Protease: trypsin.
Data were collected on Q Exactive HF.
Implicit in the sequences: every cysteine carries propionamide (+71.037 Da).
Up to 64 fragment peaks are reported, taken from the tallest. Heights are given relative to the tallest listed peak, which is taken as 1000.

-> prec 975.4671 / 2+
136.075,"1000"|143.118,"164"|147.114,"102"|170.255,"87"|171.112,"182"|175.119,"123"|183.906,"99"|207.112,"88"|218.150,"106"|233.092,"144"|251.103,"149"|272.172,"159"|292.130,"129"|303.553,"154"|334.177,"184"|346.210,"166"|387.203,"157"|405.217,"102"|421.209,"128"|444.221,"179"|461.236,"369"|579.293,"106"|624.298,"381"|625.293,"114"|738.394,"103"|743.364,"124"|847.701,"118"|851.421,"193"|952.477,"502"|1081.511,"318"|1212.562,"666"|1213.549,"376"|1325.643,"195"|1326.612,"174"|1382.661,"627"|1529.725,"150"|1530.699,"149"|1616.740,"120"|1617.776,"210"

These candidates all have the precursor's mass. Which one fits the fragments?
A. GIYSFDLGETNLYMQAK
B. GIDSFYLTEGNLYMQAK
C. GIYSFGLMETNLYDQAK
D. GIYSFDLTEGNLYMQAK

GIYSFGLMETNLYDQAK, labeled C.

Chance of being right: 99%
Assignments:
* 136.075 = immonium Y
* 143.118 = a2
* 147.114 = y1
* 171.112 = b2
* 218.150 = y2
* 233.092 = internal YS-H2O
* 251.103 = internal YS
* 292.130 = internal SFG
* 334.177 = b3
* 346.210 = y3
* 421.209 = b4
* 461.236 = y4
* 624.298 = y5
* 625.293 = b6
* 738.394 = b7
* 851.421 = y7
* 952.477 = y8
* 1081.511 = y9
* 1212.562 = y10
* 1213.549 = b11
* 1325.643 = y11
* 1382.661 = y12
* 1529.725 = y13
* 1616.740 = y14